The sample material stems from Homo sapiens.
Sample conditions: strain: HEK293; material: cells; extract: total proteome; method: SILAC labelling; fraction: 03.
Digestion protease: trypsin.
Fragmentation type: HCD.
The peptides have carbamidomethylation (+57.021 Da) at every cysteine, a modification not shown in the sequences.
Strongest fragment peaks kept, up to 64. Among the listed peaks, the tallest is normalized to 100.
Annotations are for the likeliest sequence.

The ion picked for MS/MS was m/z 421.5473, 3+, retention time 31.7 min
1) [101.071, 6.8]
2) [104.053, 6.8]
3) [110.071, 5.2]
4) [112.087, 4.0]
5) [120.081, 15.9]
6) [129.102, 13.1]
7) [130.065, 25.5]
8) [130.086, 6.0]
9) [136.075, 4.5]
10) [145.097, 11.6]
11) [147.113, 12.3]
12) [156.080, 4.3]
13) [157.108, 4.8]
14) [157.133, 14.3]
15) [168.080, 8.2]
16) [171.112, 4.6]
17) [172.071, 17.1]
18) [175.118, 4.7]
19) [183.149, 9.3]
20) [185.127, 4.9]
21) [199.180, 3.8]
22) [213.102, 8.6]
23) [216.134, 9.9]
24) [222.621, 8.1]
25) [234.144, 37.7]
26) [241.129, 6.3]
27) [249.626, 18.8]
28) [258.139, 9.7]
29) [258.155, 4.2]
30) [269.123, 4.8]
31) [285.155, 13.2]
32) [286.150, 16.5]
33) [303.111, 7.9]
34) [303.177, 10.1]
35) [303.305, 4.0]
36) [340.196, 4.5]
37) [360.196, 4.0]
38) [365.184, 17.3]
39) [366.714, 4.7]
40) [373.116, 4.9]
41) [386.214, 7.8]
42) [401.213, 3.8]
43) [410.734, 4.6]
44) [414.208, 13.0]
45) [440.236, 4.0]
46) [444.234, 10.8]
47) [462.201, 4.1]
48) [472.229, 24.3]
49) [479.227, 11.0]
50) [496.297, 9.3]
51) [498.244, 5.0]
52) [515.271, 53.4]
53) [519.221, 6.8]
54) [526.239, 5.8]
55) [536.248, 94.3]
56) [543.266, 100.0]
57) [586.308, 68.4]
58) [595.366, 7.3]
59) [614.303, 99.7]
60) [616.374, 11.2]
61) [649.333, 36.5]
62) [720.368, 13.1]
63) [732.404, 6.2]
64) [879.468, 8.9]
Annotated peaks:
m/z 147.113: y1+ +K
m/z 234.144: y2+ +S
m/z 365.184: y3+ +M
m/z 479.227: y4+ +N
m/z 536.248: y5+ +G
m/z 649.333: y6+ +L
m/z 720.368: y7+ +A
m/z 286.150: b2+ +RE
m/z 472.229: b3+ +W
m/z 543.266: b4+ +A
m/z 614.303: b5+ +A
m/z 129.102: y1-H2O+
m/z 130.086: y1-NH3+
m/z 216.134: y2-H2O+
m/z 462.201: y4-NH3+
m/z 519.221: y5-NH3+
m/z 269.123: b2-NH3+
m/z 526.239: b4-NH3+
m/z 258.155: a2+
m/z 444.234: a3+
m/z 515.271: a4+
m/z 586.308: a5+
m/z 157.133: int AL-CO
m/z 171.112: int LG
m/z 172.071: int GN
m/z 185.127: int AL
m/z 285.155: int LGN
m/z 303.111: int GNM
m/z 104.053: immonium M
m/z 112.087: immonium R-NH3
Putative IDs:
#1 REWAALGNMSK (firm, 99%)
PTMs: none
Molecular formula: C54H87N17O16S
Backbone bonds with an ion: 9 of 10
Protein: Golgi resident protein GCP60 (ACBD3, Q9H3P7)
Location: 144-154
Taxon: Homo sapiens
Precursor neutral mass: 1261.620 Da
Order not shown by the fragments: R1-E2